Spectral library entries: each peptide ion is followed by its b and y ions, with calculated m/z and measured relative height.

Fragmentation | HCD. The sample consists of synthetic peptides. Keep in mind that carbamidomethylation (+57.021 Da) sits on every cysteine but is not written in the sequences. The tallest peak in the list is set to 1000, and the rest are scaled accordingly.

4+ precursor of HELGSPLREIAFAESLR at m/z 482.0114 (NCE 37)
  175.119 545 [y1]
  219.111 92 [b4(2+)]
  267.109 856 [b2]
  288.203 173 [y2]
  375.235 854 [y3]
  380.193 121 [b3]
  437.214 40 [b4]
  445.746 134 [b8(2+)]
  504.278 1000 [y4]
  510.267 731 [b9(2+)]
  524.246 105 [b5]
  566.809 566 [b10(2+)]
  575.315 823 [y5]
  602.328 760 [b11(2+)]
  675.862 110 [b12(2+)]
  701.396 40 [y12(2+)]
  711.380 30 [b13(2+)]
  722.383 205 [y6]
  1019.527 38 [b9]
  1203.648 84 [b11]

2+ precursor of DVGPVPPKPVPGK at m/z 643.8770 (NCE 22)
  147.113 47 [y1]
  301.187 1000 [y3]
  369.177 56 [b4]
  410.258 130 [y8(2+)]
  468.245 471 [b5]
  497.308 97 [y5]
  508.319 202 [y10(2+)]
  536.829 923 [y11(2+)]
  586.364 369 [y12(2+)]
  722.456 61 [y7]
  819.509 877 [y8]
  986.567 845 [b10]
  1015.630 55 [y10]
  1072.651 67 [y11]

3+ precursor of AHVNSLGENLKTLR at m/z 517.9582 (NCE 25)
  175.119 23 [y1]
  209.103 513 [b2]
  259.176 14 [y4(2+)]
  288.203 12 [y2]
  308.172 174 [b3]
  311.669 3 [b6(2+)]
  315.719 15 [y5(2+)]
  340.180 3 [b7(2+)]
  372.740 61 [y6(2+)]
  389.251 77 [y3]
  404.701 4 [b8(2+)]
  422.215 24 [b4]
  437.261 14 [y7(2+)]
  461.723 8 [b9(2+)]
  465.772 61 [y8(2+)]
  509.247 40 [b5]
  517.346 112 [y4]
  522.314 66 [y9(2+)]
  565.830 126 [y10(2+)]
  622.331 24 [b6]
  622.852 487 [y11(2+)]
  630.430 27 [y5]
  632.836 6 [b12(2+)]
  672.386 1000 [y12(2+)]
  679.352 24 [b7]
  689.378 4 [b13(2+)]
  740.915 12 [y13(2+)]
  744.473 31 [y6]
  808.395 29 [b8]
  873.515 11 [y7]
  922.438 29 [b9]
  930.537 60 [y8]
  1035.522 11 [b10]
  1043.621 11 [y9]
  1130.653 14 [y10]

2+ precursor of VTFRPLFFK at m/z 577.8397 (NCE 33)
  147.113 484 [y1]
  201.123 100 [b2]
  252.650 9 [b4(2+)]
  294.181 427 [y2]
  301.176 29 [b5(2+)]
  357.719 38 [b6(2+)]
  431.253 42 [b7(2+)]
  441.250 92 [y3]
  477.782 44 [y7(2+)]
  504.293 190 [b4]
  504.787 14 [b8(2+)]
  528.305 170 [y8(2+)]
  554.334 8 [y4]
  601.346 17 [b5]
  651.386 125 [y5]
  714.430 424 [b6]
  807.488 52 [y6]
  861.498 1000 [b7]
  954.556 296 [y7]
  1008.567 374 [b8]
  1055.604 328 [y8]

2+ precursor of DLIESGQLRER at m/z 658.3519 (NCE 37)
  175.119 511 [y1]
  229.118 931 [b2]
  304.162 134 [y2]
  342.202 199 [b3]
  351.206 20 [y5(2+)]
  379.717 79 [y6(2+)]
  423.233 626 [y7(2+)]
  460.263 37 [y3]
  471.245 57 [b4]
  487.754 141 [y8(2+)]
  544.296 305 [y9(2+)]
  558.277 17 [b5]
  573.347 43 [y4]
  600.838 1000 [y10(2+)]
  701.405 24 [y5]
  758.427 117 [y6]
  845.459 264 [y7]
  974.501 329 [y8]
  1012.542 81 [b9]
  1087.585 91 [y9]
  1141.585 85 [b10]

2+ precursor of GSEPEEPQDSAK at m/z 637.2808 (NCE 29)
  145.061 31 [b2]
  147.113 18 [y1]
  218.150 13 [y2]
  274.103 43 [b3]
  305.182 31 [y3]
  420.209 12 [y4]
  500.199 11 [b5]
  500.733 1000 [y9(2+)]
  565.254 27 [y10(2+)]
  629.241 19 [b6]
  645.320 274 [y6]
  774.363 75 [y7]
  903.405 51 [y8]
  1000.458 335 [y9]

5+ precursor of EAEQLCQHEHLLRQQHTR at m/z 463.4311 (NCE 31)
  175.119 75 [y1]
  201.087 56 [b2]
  207.116 12 [y3(2+)]
  276.167 34 [y2]
  351.209 33 [y8(3+)]
  396.895 81 [y9(3+)]
  413.226 78 [y3]
  439.909 51 [y10(3+)]
  458.188 10 [b4]
  469.768 251 [y7(2+)]
  485.596 448 [y11(3+)]
  526.310 334 [y8(2+)]
  528.282 129 [y12(3+)]
  541.284 20 [y4]
  581.625 1000 [y13(3+)]
  594.839 265 [y9(2+)]
  619.320 330 [y14(3+)]
  659.360 179 [y10(2+)]
  662.006 17 [y15(3+)]
  669.343 17 [y5]
  727.890 152 [y11(2+)]
  791.919 47 [y12(2+)]
  871.934 16 [y13(2+)]

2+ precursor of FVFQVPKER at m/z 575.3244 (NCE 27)
  175.119 74 [y1]
  247.144 417 [b2]
  304.162 19 [y2]
  314.692 9 [y5(2+)]
  378.722 35 [y6(2+)]
  394.213 72 [b3]
  432.257 21 [y3]
  452.256 1000 [y7(2+)]
  501.790 159 [y8(2+)]
  522.271 160 [b4]
  529.309 884 [y4]
  621.340 94 [b5]
  628.378 399 [y5]
  756.436 347 [y6]
  903.505 777 [y7]
  975.530 24 [b8]
  1002.573 19 [y8]

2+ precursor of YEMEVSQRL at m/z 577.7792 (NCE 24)
  132.102 20 [y1]
  288.203 53 [y2]
  293.113 705 [b2]
  416.262 62 [y3]
  424.154 113 [b3]
  431.726 181 [y7(2+)]
  503.294 453 [y4]
  553.196 149 [b4]
  602.362 369 [y5]
  652.265 80 [b5]
  731.405 386 [y6]
  862.445 1000 [y7]
  991.488 123 [y8]

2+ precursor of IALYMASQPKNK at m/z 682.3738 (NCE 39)
  147.113 298 [y1]
  185.128 915 [b2]
  261.156 399 [y2]
  298.213 353 [b3]
  486.303 1000 [y4]
  701.394 102 [y6]
  772.431 364 [y7]
  903.472 277 [y8]
  1066.535 180 [y9]